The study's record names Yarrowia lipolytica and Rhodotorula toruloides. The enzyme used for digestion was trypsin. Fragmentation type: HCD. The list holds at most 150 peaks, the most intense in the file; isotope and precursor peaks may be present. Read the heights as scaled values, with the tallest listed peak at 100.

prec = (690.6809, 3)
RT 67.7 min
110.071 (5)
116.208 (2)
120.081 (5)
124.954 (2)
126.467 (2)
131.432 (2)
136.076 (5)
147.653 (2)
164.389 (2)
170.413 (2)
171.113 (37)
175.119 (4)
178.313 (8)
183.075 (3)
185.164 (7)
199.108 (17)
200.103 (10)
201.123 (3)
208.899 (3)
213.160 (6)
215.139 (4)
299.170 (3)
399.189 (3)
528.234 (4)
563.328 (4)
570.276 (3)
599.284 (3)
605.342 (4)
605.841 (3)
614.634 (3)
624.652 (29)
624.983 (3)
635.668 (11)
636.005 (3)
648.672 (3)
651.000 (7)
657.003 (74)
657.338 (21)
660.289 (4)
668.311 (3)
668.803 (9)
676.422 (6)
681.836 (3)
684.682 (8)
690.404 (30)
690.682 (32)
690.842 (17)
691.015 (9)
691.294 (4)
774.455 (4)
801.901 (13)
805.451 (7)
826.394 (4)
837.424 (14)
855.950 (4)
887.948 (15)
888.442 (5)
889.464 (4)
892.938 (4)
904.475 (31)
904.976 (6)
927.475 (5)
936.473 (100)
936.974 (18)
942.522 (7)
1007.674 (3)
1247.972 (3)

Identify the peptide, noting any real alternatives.
1. TPPTAEEAAM(ox)LHELFIQR [99%]

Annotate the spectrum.
  110.071 imm(H)
  120.081 imm(F)
  171.113 a2
  175.119 y1
  199.108 b2
  399.189 PTAE internal
  528.234 PTAEE internal
  563.328 y4
  624.652 y16+++
  624.983 y16+++ iso1
  657.003 y17+++
  657.338 y17+++ iso1
  676.422 y5
  684.682 prec-H2O+++
  690.682 prec+++
  691.015 prec+++ iso1
  801.901 y13++
  805.451 y6
  837.424 y14++
  855.950 y15-CH4SO++
  887.948 y15++
  888.442 y15++ iso1
  904.475 y16-CH4SO++
  904.976 y16-CH4SO++ iso1
  927.475 y16-H2O++
  936.473 y16++
  936.974 y16++ iso1
  942.522 y7